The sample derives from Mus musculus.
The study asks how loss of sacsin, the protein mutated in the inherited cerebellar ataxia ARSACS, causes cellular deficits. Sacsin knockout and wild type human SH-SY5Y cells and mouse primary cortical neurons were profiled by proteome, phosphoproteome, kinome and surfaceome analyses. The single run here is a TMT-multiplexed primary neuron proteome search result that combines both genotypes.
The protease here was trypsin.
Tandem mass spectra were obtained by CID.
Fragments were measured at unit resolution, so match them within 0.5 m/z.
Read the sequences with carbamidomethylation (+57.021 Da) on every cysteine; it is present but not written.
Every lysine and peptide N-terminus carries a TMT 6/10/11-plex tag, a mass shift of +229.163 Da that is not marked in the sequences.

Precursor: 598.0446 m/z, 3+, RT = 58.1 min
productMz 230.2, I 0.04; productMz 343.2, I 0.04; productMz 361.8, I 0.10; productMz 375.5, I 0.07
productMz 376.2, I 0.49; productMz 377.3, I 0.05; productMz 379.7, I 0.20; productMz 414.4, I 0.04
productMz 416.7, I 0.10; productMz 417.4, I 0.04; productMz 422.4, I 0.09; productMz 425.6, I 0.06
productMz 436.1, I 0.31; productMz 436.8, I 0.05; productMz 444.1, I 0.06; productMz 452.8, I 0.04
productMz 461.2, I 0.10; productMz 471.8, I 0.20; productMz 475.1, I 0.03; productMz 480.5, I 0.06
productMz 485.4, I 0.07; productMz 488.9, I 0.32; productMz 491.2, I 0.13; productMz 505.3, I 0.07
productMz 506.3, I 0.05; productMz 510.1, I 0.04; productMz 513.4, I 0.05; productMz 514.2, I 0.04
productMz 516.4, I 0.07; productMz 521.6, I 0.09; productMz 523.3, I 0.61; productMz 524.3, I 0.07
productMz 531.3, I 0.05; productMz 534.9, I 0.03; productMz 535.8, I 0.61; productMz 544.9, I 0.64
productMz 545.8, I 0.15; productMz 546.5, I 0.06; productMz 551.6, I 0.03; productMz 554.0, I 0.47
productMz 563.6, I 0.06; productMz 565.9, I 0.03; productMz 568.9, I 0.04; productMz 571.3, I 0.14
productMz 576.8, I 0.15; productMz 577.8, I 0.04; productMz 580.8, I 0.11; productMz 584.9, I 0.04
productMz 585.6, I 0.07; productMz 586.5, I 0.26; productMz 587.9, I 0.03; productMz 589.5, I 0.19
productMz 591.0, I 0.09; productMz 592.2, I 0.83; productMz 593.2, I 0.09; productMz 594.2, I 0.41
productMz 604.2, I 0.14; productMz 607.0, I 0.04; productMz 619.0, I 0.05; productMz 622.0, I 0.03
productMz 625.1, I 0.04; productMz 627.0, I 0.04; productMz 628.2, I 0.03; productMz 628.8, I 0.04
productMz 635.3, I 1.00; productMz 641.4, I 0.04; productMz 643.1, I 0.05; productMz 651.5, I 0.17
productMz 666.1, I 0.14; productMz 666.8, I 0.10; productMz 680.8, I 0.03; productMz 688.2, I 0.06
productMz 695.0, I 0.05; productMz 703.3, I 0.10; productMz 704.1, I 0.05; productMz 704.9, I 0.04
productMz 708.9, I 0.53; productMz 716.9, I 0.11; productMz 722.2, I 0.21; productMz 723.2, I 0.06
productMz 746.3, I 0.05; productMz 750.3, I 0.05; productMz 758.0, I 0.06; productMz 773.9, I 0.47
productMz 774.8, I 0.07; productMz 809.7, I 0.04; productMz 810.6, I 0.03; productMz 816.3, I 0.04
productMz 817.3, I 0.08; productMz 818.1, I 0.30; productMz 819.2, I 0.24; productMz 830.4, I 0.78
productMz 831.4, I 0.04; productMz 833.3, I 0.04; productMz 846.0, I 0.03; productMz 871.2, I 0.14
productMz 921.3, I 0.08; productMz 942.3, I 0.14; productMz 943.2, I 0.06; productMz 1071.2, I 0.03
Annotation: y1 = 376.2 | y1 M+1 = 377.3 | b4^2+ = 488.9 | y2 = 491.2 | parent-H2O^3+ = 592.2 | y3 = 604.2 | b7^2+ = 651.5 | b8^2+ = 708.9 | b2 = 750.3
Rank 1: KYPELVLDK
Est. probability: 98%
Modifications: only the fixed ones; Monoisotopic mass: 1791.1115 Da; Matched intensity: 19%; Bond coverage: 5 of 8; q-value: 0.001; Precursor neutral mass: 1791.112 Da; Residues the ladder does not order: K1-Y2, P3-E4, L5-V6